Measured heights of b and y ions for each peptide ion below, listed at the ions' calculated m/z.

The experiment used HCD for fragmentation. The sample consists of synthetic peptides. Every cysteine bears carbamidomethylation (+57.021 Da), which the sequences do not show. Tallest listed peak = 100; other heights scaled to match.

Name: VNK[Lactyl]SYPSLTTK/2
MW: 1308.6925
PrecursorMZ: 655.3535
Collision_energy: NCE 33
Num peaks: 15
147.113 13 y1
214.119 13 b2
248.160 9 y2
323.692 2 y6++
349.208 15 y3
414.235 29 b3
462.292 5 y4
481.253 2 b8++
501.267 8 b4
548.798 100 y9++
646.377 73 y6
809.440 38 y7
896.472 62 y8
1096.589 30 y9
1210.631 6 y10

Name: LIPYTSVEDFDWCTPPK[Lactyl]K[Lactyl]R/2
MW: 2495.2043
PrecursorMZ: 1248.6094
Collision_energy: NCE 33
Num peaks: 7
175.119 23 y1
227.175 7 b2
375.235 9 y2
575.351 3 y3
672.404 11 y4
769.457 100 y5
870.504 15 y6

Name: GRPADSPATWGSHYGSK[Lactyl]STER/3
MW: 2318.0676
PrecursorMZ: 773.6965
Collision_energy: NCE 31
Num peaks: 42
175.119 45 y1
214.130 51 b2
304.162 6 y2
341.169 13 b7++
382.220 2 b4
405.209 8 y3
418.709 4 y7++
427.212 4 b9++
492.241 15 y4
497.247 45 b5
500.241 3 y8++
520.251 2 b10++
548.762 7 b11++
568.770 60 y9++
584.279 21 b6
612.286 10 y10++
640.797 27 y11++
660.808 51 b13++
692.357 8 y5
733.837 8 y12++
742.339 21 b14++
752.369 17 b8
770.850 2 b15++
779.389 25 y6
784.360 8 y13++
819.879 2 y14++
836.411 100 y7
853.416 35 b9
868.405 6 y15++
911.921 18 y16++
957.940 4 b18++
969.435 10 y17++
999.474 79 y8
1039.496 10 b10
1053.480 41 y19++
1096.517 27 b11
1136.533 24 y9
1183.549 31 b12
1223.565 11 y10
1280.587 26 y11
1320.608 3 b13
1466.666 7 y12

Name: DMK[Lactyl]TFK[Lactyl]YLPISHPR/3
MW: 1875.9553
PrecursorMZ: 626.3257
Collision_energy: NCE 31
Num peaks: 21
175.119 40 y1
247.075 7 b2
272.172 36 y2
348.157 30 b5++
353.703 12 y6++
409.231 17 y3
410.245 17 y7++
447.191 27 b3
448.215 7 b6++
496.263 48 y4
548.238 10 b4
586.289 3 b8++
591.835 7 y9++
691.357 9 b10++
706.399 100 y6
819.484 21 y7
895.423 7 b6
982.547 12 y8
1058.486 6 b7
1182.663 8 y9
1430.779 1 y11

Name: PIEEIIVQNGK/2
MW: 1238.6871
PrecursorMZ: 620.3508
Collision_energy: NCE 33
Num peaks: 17
147.113 11 y1
204.134 14 y2
211.144 64 b2
273.156 1 y5++
318.177 36 y3
340.187 33 b3
446.236 43 y4
469.229 57 b4
545.304 65 y5
582.313 30 b5
658.388 57 y6
695.397 11 b6
771.472 32 y7
794.466 3 b7
900.515 36 y8
1029.557 100 y9
1142.642 23 y10

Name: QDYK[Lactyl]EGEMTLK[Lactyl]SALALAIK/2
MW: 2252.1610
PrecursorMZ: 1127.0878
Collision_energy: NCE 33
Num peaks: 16
147.113 59 y1
244.093 82 b2
260.197 41 y2
331.234 78 y3
407.156 100 b3
444.318 31 y4
515.355 69 y5
607.272 27 b4
628.439 21 y6
699.476 23 y7
786.508 67 y8
986.624 48 y9
1200.756 73 y11
1331.797 63 y12
1517.861 91 y14
1646.903 65 y15

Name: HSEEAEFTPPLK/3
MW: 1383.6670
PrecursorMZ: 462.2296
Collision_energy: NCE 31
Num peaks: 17
147.113 100 y1
225.098 12 b2
227.655 1 y4++
278.179 5 y5++
354.141 3 b3
357.250 64 y3
454.302 29 y4
483.183 11 b4
516.274 2 y9++
554.221 14 b5
555.350 10 y5
624.311 1 y11++
683.263 11 b6
702.419 10 y6
830.332 6 b7
831.461 1 y7
931.379 2 b8

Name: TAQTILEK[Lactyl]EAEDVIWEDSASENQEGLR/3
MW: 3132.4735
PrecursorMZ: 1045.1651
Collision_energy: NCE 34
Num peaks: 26
173.092 15 b2
175.119 55 y1
288.203 34 y2
301.151 32 b3
345.224 55 y3
402.198 23 b4
474.267 15 y4
479.266 8 b8++
515.282 21 b5
602.326 17 y5
628.366 10 b6
716.369 63 y6
757.409 19 b7
845.411 44 y7
932.443 54 y8
957.525 23 b8
1003.480 60 y9
1086.568 14 b9
1090.512 88 y10
1157.605 10 b10
1205.539 100 y11
1286.647 11 b11
1334.582 84 y12
1401.674 21 b12
1520.661 81 y13
1633.745 16 y14

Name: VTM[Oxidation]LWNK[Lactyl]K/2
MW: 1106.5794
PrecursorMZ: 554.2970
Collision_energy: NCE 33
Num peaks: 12
147.113 35 y1
201.123 33 b2
347.229 42 y2
348.159 13 b3
454.239 9 y6++
461.272 67 y3
504.763 18 y7++
647.351 100 y4
760.435 99 y5
761.365 4 b6
907.471 52 y6
1008.518 28 y7

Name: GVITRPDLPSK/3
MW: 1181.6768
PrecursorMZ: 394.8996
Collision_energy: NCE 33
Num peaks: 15
147.113 73 y1
157.097 51 b2
234.145 54 y2
270.181 3 b3
328.684 1 y6++
331.198 100 y3
406.735 4 y7++
444.282 47 y4
457.259 72 y8++
513.801 96 y9++
656.361 21 y6
739.410 12 b7
812.462 7 y7
852.494 32 b8
913.510 19 y8

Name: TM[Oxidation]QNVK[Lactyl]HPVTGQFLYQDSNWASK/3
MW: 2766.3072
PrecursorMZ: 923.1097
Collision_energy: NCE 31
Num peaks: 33
147.113 97 y1
234.145 34 y2
246.134 20 y4++
249.090 51 b2
305.182 56 y3
377.149 13 b3
491.192 10 b4
491.261 50 y4
605.304 64 y5
606.288 8 y10++
692.336 67 y6
705.346 7 b12++
772.362 11 y13++
778.880 20 b13++
807.363 100 y7
835.422 37 b14++
920.947 19 y16++
927.435 13 b7
935.422 85 y8
980.983 6 b16++
989.476 16 y17++
1089.534 20 y18++
1098.485 77 y9
1123.556 3 b9
1139.034 25 b19++
1196.090 28 y20++
1211.569 67 y10
1232.073 16 b20++
1281.626 8 b11
1358.638 30 y11
1556.753 11 b13
1644.765 7 y14
1669.837 6 b14

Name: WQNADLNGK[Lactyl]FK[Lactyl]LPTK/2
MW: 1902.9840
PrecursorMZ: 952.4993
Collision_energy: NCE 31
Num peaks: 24
147.113 41 y1
248.160 6 y2
315.145 70 b2
345.213 100 y3
429.188 35 b3
458.297 30 y4
503.303 4 y7++
550.262 4 b9++
615.252 26 b5
658.413 20 y5
728.336 7 b6
805.482 24 y6
842.379 13 b7
859.460 10 y14++
879.446 4 b14++
1005.598 6 y7
1062.619 15 y8
1176.662 27 y9
1289.746 7 y10
1404.773 12 y11
1446.701 2 b11
1475.810 8 y12
1589.853 26 y13
1656.838 1 b13

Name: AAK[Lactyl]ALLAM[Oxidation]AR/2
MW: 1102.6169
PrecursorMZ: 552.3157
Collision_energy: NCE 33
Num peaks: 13
143.081 16 b2
175.119 27 y1
246.156 7 y2
343.198 100 b3
393.191 10 y3
414.235 26 b4
464.229 44 y4
481.279 8 y8++
527.319 8 b5
577.313 64 y5
690.397 81 y6
761.434 94 y7
961.550 15 y8